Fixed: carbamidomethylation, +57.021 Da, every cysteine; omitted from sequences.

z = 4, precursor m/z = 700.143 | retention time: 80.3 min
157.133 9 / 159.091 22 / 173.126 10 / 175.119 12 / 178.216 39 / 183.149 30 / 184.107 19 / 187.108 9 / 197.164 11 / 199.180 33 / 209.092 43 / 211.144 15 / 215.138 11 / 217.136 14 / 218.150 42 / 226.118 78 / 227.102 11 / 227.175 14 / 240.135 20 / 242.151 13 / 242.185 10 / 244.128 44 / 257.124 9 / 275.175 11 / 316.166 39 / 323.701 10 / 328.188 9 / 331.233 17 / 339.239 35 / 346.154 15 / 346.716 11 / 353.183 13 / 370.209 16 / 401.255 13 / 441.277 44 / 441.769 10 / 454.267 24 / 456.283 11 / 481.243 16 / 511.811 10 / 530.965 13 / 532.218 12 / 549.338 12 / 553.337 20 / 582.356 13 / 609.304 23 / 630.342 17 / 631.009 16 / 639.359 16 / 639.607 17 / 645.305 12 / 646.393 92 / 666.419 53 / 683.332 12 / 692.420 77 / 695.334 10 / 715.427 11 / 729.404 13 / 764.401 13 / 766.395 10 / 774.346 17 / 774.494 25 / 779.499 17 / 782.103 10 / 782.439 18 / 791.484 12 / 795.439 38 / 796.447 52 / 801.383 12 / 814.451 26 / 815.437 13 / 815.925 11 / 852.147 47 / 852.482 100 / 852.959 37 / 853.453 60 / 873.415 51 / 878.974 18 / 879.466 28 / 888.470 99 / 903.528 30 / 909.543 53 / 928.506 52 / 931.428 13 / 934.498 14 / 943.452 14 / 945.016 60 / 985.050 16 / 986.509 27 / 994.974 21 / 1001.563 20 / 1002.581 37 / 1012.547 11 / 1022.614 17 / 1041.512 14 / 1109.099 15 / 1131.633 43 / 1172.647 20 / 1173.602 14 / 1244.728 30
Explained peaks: y2 +AK (218.15), y3 +I (331.23), y5 +FA (549.34), y5(2+) (275.18), y6 +P (646.39), y6(2+) (323.70), y7 +K (774.49), y8 +E (903.53), y9 +V (1002.58), y10 +E (1131.63), y11 +I (1244.73), y13(2+) +GK (715.43), y14(2+) +C (795.44), y15(2+) +D (852.96), y16(2+) +A (888.47), y17(2+) +I (945.02), y17(3+) (630.34), y18(2+) +I (1001.56), y21(2+) +KDV (1172.65), y21(3+) (782.10), y23(3+) +PL (852.15), y23(4+) (639.36), b2 +DK (244.13), b4 +PL (454.27), b5 +K (582.36), b7 +DV (796.45), b8 +I (909.54), b9 +I (1022.61), b9(2+) (511.81), b18(2+) (1012.55), y16-18(2+) (879.47), b2-18 (226.12), b2-17 (227.10), int. PL-28 (183.15), int. II-28 (199.18), int. PL (211.14), int. II (227.18), int. LK (242.19), int. PFA (316.17), int. DVI (328.19), int. KPL (339.24), int. CGK (346.15), int. LKDV (456.28), int. PLKDV (553.34), int. PLKDVI (666.42), y23(4+) isotope (639.61), y21(3+) isotope (782.44), y23(3+) isotope (852.48), y15(2+) isotope (853.45)
What it could be:
* DKPLKDVIIADCGKIEVEKPFAIAK (0.99)
Modifications: only the fixed ones
Calculated mass: 2796.5459 Da
Explained intensity: 62%
Backbone bonds with an ion: 18 of 24
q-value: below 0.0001
Organism: Homo sapiens
Observed mass: 2796.543 Da

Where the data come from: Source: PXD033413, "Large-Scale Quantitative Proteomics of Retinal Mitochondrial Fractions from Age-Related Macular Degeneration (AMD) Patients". The biological source of the sample is Homo sapiens. Label-free quantitative proteomics of organelle (mitochondria)-enriched fractions of retinal pigment epithelium from human donor eyes, comparing donors without AMD (Minnesota Grading System stage 1) with donors with early AMD (stage 2). The aim is to find dysregulation of the RPE mitochondrial proteome during the transition from healthy aging to early AMD. Sample details: material: retinal pigment epithelium, organelle-enriched fraction; clinical group: no AMD (Minnesota Grading System stage 1). The peptides result from digestion with trypsin. Spectra were acquired on Orbitrap Fusion Lumos.